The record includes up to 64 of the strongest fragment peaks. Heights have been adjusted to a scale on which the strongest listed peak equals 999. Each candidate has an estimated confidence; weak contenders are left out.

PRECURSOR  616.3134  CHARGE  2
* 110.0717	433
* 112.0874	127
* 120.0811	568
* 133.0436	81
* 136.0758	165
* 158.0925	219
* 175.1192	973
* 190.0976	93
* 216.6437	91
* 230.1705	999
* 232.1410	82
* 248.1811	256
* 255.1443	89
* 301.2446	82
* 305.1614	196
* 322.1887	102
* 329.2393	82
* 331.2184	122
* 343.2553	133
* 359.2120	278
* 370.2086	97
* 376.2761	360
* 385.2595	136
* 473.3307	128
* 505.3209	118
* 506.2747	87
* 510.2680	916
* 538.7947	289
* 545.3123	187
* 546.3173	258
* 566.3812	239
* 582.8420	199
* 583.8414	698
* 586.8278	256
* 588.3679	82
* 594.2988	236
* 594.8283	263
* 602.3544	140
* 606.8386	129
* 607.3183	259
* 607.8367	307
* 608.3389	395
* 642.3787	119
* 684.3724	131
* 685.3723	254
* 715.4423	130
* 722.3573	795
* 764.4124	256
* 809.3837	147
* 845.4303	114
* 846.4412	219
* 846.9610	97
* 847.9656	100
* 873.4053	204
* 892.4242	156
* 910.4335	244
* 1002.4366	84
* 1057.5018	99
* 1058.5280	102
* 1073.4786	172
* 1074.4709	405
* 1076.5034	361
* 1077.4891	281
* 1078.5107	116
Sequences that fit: {"[TMT6plex]-EFTDSTFR": "99%"}
Modified residues: a TMT 6/10/11-plex tag on the N-terminus
Molecular formula: C52[13C]4H83N12[15N]O18
Precursor mass error: +3.2 ppm
Share of listed intensity explained: 42%
Bond coverage: 7 of 7
Source protein: Ceruloplasmin (Cp, P13635)
Location: 780-787
Precursor neutral mass: 1230.612 Da
Interpreted peaks: imm(R-17) 112.0874; imm(F) 120.0811; y1-17 158.0925; y1 175.1192; intact tag 230.1705; y2-17 305.1614; y2 322.1887; a1 331.2184; b1 359.2120; b2 506.2747; y4 510.2680; b3 607.3183; b4 722.3573; b5 809.3837; y7 873.4053; b6-18 892.4242; b6 910.4335; b7 1057.5018

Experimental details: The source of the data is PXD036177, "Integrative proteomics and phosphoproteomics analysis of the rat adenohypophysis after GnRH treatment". The sample comes from Rattus norvegicus. The sample: material: adenohypophysis; multiplexed conditions: negative control and GnRH (gonadorelin) treated. Digestion enzyme: trypsin. Peptides were fragmented with HCD and the spectra were recorded on Q Exactive HF.